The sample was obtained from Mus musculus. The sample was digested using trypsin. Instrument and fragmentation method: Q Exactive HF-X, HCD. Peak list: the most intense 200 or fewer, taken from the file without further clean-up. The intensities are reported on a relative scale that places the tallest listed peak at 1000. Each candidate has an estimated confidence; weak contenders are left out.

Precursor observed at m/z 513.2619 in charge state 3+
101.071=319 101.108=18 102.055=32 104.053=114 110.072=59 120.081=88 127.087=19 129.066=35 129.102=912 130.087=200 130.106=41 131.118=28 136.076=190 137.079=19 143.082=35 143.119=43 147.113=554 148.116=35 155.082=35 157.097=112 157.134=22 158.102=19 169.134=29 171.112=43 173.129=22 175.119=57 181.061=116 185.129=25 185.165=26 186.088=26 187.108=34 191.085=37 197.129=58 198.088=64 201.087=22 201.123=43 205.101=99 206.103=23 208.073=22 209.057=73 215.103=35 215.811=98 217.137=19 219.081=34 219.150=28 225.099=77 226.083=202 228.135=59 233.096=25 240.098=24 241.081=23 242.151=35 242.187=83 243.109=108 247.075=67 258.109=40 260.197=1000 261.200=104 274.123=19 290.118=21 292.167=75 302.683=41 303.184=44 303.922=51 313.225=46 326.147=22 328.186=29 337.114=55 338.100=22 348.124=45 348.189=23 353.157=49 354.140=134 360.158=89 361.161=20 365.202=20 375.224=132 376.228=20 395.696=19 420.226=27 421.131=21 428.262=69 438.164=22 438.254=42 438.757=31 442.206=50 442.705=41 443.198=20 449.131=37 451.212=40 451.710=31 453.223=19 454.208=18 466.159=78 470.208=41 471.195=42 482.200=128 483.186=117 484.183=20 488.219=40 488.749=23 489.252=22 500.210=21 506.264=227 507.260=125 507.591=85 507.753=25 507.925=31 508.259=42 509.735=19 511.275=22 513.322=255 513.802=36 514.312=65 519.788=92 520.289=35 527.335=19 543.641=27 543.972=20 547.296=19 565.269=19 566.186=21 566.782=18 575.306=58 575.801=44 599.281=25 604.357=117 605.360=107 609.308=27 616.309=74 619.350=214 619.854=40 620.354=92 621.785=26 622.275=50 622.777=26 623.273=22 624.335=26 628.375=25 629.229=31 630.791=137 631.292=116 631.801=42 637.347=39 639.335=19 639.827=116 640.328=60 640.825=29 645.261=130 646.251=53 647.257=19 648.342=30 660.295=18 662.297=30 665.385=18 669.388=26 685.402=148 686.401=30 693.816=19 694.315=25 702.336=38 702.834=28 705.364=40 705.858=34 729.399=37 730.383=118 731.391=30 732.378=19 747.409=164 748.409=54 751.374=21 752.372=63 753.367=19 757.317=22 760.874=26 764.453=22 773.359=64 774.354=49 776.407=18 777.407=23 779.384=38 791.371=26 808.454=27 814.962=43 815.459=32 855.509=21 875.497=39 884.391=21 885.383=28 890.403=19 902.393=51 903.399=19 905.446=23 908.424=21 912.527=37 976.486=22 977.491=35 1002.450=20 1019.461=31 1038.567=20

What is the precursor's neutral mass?
1536.764 Da [(m/z − 1.00728) × 3].

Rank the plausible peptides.
QNQEYKQLMDIK (very high, 99%)

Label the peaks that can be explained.
147.11 y1, 260.20 y2, 375.22 y3, 506.26 y4, 619.35 y5, 747.41 y6, 875.50 y7, 438.25 y7^2, 1038.57 y8, 519.79 y8^2, 648.34 y10^2, 705.36 y11^2, 243.11 b2, 500.21 b4, 791.37 b6, 129.10 y1-18, 130.09 y1-17, 242.19 y2-18, 729.40 y6-18, 730.38 y6-17, 365.20 y6-18^2, 511.28 y8-17^2, 575.31 y9-18^2, 639.34 y10-18^2, 639.83 y10-17^2, 225.10 b2-18, 226.08 b2-17, 353.16 b3-18, 354.14 b3-17, 482.20 b4-18, 483.19 b4-17, 645.26 b5-18, 646.25 b5-17, 773.36 b6-18, 902.39 b7-17, 451.21 b7-18^2, 507.75 b8-18^2, 630.79 b10-18^2, 101.07 a1, 507.26 p-18^3, 219.08 internal-MD-28, 240.10 internal-QE-18, 242.15 internal-QL, 247.08 internal-MD, 258.11 internal-QE, 292.17 internal-YK, 360.16 internal-LMD, 420.23 internal-YKQ, 488.22 internal-QLMD, 101.11 imm(K), 102.06 imm(E), 104.05 imm(M), 136.08 imm(Y), 130.11 y1-18 M+1, 137.08 imm(Y) M+1, 148.12 y1 M+1, 261.20 y2 M+1, 361.16 internal-LMD M+1, 376.23 y3 M+1, 438.76 y7^2 M+1, 451.71 b7-18^2 M+1, 507.59 p-18^3 M+1, 507.93 p-18^3 M+2, 508.26 p-18^3 M+3, 520.29 y8^2 M+1, 620.35 y5 M+1, 631.29 b10-18^2 M+1, 640.33 y10-17^2 M+1, 640.83 y10-17^2 M+2, 647.26 b5-17 M+1, 731.39 y6-17 M+1, 748.41 y6 M+1, 903.40 b7-17 M+1
Looks chimeric with: TMDVIAEGDPGFKR/3 at m/z 512.59, with 175.12 y1, 233.10 b2, 348.12 b3, 604.36 y5, 776.41 y7, 905.45 y8, 976.49 y9